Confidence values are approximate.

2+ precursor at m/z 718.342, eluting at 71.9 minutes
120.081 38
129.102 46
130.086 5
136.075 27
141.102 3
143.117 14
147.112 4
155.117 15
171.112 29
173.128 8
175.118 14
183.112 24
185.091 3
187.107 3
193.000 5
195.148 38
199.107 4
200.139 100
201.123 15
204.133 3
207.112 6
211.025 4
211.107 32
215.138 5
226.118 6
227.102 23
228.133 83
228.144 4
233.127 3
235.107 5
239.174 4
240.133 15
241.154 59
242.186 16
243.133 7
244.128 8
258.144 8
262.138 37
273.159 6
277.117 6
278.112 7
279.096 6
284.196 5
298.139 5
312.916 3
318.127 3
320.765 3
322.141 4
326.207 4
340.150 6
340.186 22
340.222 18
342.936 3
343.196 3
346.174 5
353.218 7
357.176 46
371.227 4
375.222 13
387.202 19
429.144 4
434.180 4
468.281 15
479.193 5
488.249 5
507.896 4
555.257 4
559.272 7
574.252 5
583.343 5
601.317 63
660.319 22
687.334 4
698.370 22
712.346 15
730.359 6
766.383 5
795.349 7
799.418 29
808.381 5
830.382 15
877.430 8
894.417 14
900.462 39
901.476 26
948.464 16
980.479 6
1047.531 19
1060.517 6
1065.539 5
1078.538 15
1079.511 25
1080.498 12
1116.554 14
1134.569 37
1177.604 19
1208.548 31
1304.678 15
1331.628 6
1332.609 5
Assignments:
262.138  y2 +KD
375.222  y3 +I
601.317  y5 +PE
730.359  y6 +E
877.430  y7 +F
948.464  y8 +A
1079.511  y9 +M
1208.548  y10 +E
228.133  b2 +NL
357.176  b3 +E
244.128  y2-18
712.346  y6-18
211.107  b2-17
340.150  b3-17
200.139  a2
340.186  internal-PEI
353.218  internal-EIK-18
371.227  internal-EIK
468.281  internal-PEIK
479.193  internal-EMAF
120.081  imm F
Sequence: NLEMAFEPEIKD
Confidence in the match: 0.99
Next best: none
Theoretical neutral mass: 1434.6701 Da
Share of listed intensity explained: 39%
Bonds covered: 8 of 11
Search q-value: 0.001
From protein: Dolichyl-diphosphooligosaccharide--protein glycosyltransferase subunit SWP1 (SWP1, Q02795)
Position in protein: 91-102
Neutral mass: 1434.669 Da
Order not shown by the fragments: N1-L2, P8-E9, K11-D12

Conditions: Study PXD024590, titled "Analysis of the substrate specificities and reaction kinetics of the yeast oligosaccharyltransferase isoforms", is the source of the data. The sample was prepared from Saccharomyces cerevisiae. Sample details: strain: BY4742 derivative; material: purified oligosaccharyltransferase complex; genotype: OST3 complex only (ost6 deletion, OST3 overexpression, OST4-1D4 tag); extract: tryptic peptides, EndoH deglycosylated. The protease used was trypsin. Spectra from Q Exactive, fragmentation method HCD.